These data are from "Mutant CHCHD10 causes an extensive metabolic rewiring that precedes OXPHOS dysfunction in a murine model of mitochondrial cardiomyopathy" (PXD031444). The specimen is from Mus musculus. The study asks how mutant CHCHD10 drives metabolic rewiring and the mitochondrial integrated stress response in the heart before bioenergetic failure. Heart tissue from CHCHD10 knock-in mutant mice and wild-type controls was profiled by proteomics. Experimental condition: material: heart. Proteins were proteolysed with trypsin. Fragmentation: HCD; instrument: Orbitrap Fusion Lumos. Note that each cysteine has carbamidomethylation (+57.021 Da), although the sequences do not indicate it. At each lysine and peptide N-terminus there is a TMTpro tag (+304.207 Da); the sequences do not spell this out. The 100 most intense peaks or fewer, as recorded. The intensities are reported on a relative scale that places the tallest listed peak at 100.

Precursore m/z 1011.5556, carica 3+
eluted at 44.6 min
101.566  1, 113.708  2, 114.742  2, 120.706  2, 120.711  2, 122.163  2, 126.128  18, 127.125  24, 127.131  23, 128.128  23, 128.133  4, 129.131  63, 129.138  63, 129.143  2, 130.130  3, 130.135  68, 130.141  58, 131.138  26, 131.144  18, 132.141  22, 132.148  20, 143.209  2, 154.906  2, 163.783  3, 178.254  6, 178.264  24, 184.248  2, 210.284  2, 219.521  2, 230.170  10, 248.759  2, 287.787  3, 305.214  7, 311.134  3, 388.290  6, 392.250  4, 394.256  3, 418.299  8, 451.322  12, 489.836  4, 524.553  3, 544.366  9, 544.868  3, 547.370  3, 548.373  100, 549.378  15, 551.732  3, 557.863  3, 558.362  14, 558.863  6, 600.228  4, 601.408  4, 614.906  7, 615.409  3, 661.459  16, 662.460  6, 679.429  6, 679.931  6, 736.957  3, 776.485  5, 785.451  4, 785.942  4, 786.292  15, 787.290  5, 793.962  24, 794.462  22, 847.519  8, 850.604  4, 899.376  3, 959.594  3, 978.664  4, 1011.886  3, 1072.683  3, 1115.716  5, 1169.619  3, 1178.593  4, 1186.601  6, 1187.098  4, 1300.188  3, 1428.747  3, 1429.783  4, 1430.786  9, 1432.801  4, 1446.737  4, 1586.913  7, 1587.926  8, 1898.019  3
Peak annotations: 451.322 y(1) +K, 548.373 y(2) +P, 661.459 y(3) +I, 776.485 y(4) +D, 847.519 y(5) +A, 1446.737 y(11), 418.299 b(1) +I, 850.604 b(2) +K, 978.664 b(3) +Q, 489.836 b(3)^2, 1115.716 b(4) +H, 558.362 b(4)^2, 614.906 b(5)^2 +L, 679.429 b(6)^2 +E, 1586.913 b(8) +ND, 793.962 b(8)^2, 1186.601 b(16)^2, 1428.747 y(11)-H2O, 785.451 b(8)-NH3^2, 600.228 internal-PGSNED, 305.214 cleaved tag, 126.128 tag reporter, 127.125 tag reporter, 127.131 tag reporter, 128.128 tag reporter, 128.133 tag reporter, 129.131 tag reporter, 129.138 tag reporter, 129.143 tag reporter, 130.130 tag reporter, 130.135 tag reporter, 130.141 tag reporter, 131.138 tag reporter, 131.144 tag reporter, 132.141 tag reporter, 132.148 tag reporter, 549.378 y(2) M+1, 558.863 b(4)^2 M+1, 615.409 b(5)^2 M+1, 662.460 y(3) M+1, 679.931 b(6)^2 M+1, 794.462 b(8)^2 M+1, 1187.098 b(16)^2 M+1, 1587.926 b(8) M+1
Ranked matches:
1. IKQHLENDPGSNEDADIPK | 99%
Modifications: only the fixed ones; Chemical formula: C113[13C]21H217N29[15N]6O43; Monoisotopic mass: 3031.6396 Da; Precursor error: +1.8 ppm; Share of listed intensity explained: 81%; Backbone bonds with an ion: 12 of 18; From protein: Thioredoxin-like protein 1 (Txnl1, Q8CDN6); Organism: Mus musculus; Observed mass: 3031.645 Da